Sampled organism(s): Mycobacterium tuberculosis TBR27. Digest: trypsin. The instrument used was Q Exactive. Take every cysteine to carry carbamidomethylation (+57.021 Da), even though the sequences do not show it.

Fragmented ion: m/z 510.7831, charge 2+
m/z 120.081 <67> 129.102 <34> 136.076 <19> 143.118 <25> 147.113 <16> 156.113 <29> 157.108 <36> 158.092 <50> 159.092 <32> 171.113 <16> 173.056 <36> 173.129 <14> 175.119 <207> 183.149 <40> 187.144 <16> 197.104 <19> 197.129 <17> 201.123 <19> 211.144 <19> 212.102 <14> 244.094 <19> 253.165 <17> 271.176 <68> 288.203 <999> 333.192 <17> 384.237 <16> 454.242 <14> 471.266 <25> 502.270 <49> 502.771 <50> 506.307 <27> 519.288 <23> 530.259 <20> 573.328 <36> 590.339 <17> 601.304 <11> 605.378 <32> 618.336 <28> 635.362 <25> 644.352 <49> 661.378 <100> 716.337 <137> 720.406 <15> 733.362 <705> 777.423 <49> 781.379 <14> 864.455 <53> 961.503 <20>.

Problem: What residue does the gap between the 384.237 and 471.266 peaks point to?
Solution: Measured gap 87.029 versus residue mass 87.032: a match to serine (S).

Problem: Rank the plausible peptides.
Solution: RGGLSFDLR
Match probability: 99%

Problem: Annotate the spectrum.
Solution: 120.081 is imm. F; 143.118 is GL-CO internal; 157.108 is y1-H2O; 158.092 is y1-NH3; 171.113 is GL internal; 173.129 is LS-CO internal; 175.119 is y1; 197.104 is b2-NH3; 201.123 is LS internal; 271.176 is y2-NH3; 288.203 is y2; 384.237 is b4; 454.242 is b5-NH3; 471.266 is b5; 502.270 is prec-NH3++; 502.771 is prec-NH3++ M+1; 590.339 is a6; 601.304 is b6-NH3; 618.336 is b6; 716.337 is b7-NH3; 733.362 is b7; 864.455 is y8

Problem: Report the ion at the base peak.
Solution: The signal at m/z 288.203 is annotated y2: the last 2 residues (LR), charge 1+.

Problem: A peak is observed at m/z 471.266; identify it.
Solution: m/z 471.266 is b5: the first 5 residues (RGGLS), charge 1+.

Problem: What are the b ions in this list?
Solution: b4, b5, b6 and b7.

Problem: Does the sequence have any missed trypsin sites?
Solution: Count: 1. Location: after R1.